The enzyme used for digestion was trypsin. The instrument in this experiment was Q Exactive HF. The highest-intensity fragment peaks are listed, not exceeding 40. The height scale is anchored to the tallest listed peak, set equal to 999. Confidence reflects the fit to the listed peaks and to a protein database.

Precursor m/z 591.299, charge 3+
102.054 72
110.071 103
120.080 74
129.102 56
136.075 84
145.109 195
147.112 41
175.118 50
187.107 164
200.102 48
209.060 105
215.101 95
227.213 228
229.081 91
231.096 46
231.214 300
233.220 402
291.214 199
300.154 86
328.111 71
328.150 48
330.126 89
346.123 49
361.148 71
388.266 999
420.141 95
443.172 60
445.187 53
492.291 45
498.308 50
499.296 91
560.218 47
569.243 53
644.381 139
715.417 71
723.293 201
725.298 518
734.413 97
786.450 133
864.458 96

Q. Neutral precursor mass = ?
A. Multiplying (m/z − 1.00728) by 3 gives a neutral mass of 1770.875 Da.

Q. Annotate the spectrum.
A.
291.214 y1 +K(+144.10)
388.266 y2 +P
644.381 y5 +GAQ
715.417 y6 +A
786.450 y7 +A
229.081 b2 +(+42.01)-AD
328.150 b3 +V
443.172 b4 +D
499.296 y3-NH3
300.154 a3
200.102 int AAG
328.111 int DTE-H2O
330.126 int DVD
346.123 int DTE
445.187 int VDTE
102.054 imm. E
145.109 intact tag

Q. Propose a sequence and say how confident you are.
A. (+42.01)-ADVDVDTEVAAGAQPK(+144.10), probability 99%

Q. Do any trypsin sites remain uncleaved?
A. Count: 0.